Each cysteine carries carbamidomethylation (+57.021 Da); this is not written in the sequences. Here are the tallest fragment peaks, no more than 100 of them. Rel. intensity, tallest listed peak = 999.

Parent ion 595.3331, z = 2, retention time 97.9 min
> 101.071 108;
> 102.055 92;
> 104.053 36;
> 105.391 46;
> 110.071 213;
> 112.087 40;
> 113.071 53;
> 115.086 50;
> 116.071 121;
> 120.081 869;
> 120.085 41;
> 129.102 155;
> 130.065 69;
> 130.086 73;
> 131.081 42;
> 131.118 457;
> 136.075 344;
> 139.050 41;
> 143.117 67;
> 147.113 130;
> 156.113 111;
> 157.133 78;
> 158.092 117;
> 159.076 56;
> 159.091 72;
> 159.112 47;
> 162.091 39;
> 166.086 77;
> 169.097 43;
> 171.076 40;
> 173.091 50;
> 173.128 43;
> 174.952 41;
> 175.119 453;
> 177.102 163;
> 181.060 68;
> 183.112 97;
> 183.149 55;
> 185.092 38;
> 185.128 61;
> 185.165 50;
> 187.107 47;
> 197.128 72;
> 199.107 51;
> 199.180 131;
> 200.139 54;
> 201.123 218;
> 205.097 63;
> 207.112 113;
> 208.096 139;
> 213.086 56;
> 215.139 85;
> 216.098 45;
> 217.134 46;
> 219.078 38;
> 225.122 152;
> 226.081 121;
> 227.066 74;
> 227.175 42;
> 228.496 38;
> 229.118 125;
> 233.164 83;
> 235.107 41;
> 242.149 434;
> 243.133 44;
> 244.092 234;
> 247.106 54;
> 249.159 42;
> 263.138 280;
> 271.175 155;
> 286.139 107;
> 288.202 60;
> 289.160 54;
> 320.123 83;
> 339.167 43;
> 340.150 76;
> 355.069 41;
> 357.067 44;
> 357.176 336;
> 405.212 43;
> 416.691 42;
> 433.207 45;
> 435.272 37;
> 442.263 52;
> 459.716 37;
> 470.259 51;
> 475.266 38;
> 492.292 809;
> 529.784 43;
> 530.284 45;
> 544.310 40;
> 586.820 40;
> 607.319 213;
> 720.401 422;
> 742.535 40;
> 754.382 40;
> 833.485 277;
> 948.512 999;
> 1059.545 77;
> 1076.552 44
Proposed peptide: LQDILDGFIR
Confidence: 99%
Molecular formula: C54H88N14O16
Monoisotopic mass: 1188.6503 Da
Precursor mass error: +1.2 ppm
Cleavages seen: 8 of 9
Neutral mass: 1188.652 Da
Interpreted peaks: 101.071: immonium Q; 112.087: immonium R-NH3; 120.081: immonium F; 158.092: y1-NH3; 175.119: y1; 177.102: int. GF-CO; 199.180: int. IL-CO; 201.123: int. DI-CO; 205.097: int. GF; 216.098: int. QD-CO; 225.122: b2-NH3; 227.175: int. IL; 229.118: int. DI; 242.149: b2; 244.092: int. QD; 271.175: y2-NH3; 286.139: int. LDG; 288.202: y2; 320.123: int. DGF; 339.167: b3-H2O; 340.150: b3-NH3; 357.176: b3; 433.207: int. LDGF; 435.272: y3; 442.263: a4; 470.259: b4; 475.266: y4-NH3; 492.292: y4; 529.784: y9-H2O^2; 530.284: y9-H2O^2 13C; 586.820: parent-NH3^2; 607.319: y5; 720.401: y6; 833.485: y7; 948.512: y8; 1059.545: y9-NH3

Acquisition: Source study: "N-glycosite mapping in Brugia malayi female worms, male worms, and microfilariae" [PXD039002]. Material from Brugia malayi was analysed. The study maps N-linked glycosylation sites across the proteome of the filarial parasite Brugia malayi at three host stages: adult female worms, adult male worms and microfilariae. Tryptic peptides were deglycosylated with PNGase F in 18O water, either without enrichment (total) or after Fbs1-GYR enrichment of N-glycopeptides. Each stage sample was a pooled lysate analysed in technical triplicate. Recorded for this sample: material: microfilariae; time: microfilariae; treatment: PNGase F deglycosylation in 18O water; extract: total tryptic peptides (no enrichment). Proteolysis: trypsin. MS2 spectra: HCD, acquired on Q Exactive.